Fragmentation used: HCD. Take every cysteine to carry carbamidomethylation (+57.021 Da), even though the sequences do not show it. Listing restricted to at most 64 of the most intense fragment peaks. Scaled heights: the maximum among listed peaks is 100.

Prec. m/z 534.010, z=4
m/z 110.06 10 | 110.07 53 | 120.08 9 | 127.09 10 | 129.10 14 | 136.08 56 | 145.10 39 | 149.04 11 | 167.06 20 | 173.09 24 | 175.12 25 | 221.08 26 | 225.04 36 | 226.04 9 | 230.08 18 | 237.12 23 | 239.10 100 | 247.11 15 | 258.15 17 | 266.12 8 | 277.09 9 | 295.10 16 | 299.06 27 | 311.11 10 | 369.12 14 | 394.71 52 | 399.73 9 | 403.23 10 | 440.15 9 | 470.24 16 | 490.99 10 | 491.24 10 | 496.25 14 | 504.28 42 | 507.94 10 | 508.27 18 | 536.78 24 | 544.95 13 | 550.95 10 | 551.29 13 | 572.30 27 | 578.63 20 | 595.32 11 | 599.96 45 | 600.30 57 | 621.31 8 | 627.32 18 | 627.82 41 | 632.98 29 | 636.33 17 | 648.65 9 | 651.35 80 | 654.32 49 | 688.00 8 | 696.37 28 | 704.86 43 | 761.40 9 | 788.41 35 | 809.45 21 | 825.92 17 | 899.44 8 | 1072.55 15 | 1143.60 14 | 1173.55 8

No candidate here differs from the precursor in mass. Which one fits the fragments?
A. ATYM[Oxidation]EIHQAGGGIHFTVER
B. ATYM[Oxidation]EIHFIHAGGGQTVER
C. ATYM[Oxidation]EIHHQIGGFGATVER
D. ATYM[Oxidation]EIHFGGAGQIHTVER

The peptide is ATYM[Oxidation]EIHQAGGGIHFTVER (A). Matched b and y ion counts: 23 for A, 15 for B, 15 for C and 15 for D.

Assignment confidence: 99%
Annotation: imm(H) at 110.07, imm(F) at 120.08, imm(Y) at 136.08, a2 at 145.10, b2 at 173.09, y1 at 175.12, internal HQ at 266.12, internal M[Oxidation]E at 277.09, internal YM[Oxidation] at 311.11, y6 2+ at 394.71, y3 at 403.23, internal YM[Oxidation]E at 440.15, y13 3+ at 470.24, y17 4+ at 490.99, y17 4+ isotope at 491.24, y4 at 504.28, y14 3+ at 507.94, y9 2+ at 508.27, y10 2+ at 536.78, y15 3+ at 550.95, y15 3+ isotope at 551.29, y11 2+ at 572.30, y16 3+ at 599.96, y16 3+ isotope at 600.30, y12-H2O 2+ at 627.32, y12-NH3 2+ at 627.82, y12 2+ at 636.33, y5 at 651.35, y17 3+ at 654.32, y18 3+ at 688.00, y13 2+ at 704.86, y14 2+ at 761.40, y6 at 788.41, y15 2+ at 825.92, y16 2+ at 899.44, y10 at 1072.55, y11 at 1143.60